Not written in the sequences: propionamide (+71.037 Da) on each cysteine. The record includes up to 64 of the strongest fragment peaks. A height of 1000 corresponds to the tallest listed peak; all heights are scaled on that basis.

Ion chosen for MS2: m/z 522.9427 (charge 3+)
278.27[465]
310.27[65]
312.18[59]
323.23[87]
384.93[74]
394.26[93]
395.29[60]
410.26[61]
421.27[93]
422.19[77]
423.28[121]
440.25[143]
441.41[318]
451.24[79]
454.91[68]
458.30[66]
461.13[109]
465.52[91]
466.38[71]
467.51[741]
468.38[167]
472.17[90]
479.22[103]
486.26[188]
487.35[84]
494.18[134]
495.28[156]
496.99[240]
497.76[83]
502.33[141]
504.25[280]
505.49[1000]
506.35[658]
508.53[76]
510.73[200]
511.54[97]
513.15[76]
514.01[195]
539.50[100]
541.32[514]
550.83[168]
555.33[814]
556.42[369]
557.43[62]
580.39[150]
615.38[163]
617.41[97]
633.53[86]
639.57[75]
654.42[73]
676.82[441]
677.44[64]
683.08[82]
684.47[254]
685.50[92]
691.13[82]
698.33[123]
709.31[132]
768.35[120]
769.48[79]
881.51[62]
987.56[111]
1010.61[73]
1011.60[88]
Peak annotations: 394.26 = b(8)^2, 410.26 = y(7)-H2O^2, 458.30 = a(5), 467.51 = y(8)^2 or y(3), 486.26 = b(5), 487.35 = b(5) iso1, 494.18 = b(10)^2, 541.32 = y(9)^2, 550.83 = b(11)^2, 580.39 = y(4), 615.38 = b(6)-H2O, 633.53 = b(6), 676.82 = y(12)^2, 709.31 = y(5), 987.56 = b(10)
Match: TITAVFPGAEIYER (0.90)
Modified residues: none; Formula: C72H111N17O22; Calculated mass: 1565.8090 Da; Explained intensity: 27%; Bond coverage: 7 of 13; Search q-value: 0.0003

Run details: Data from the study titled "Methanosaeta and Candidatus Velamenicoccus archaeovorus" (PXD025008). Experimental condition: run type: fraction series; organism: Methanosaeta and Candidatus Velamenicoccus archaeovorus (enrichment culture); material: cells; medium: methanogenic medium with limonene as carbon source; extract: 10 000 S pellet (10kS cells); fraction: gel slice 10. Proteins were cut into peptides with trypsin. Fragmentation: CID; instrument: LTQ Orbitrap Velos. Low-resolution MS/MS; allow 0.5 m/z on fragment masses.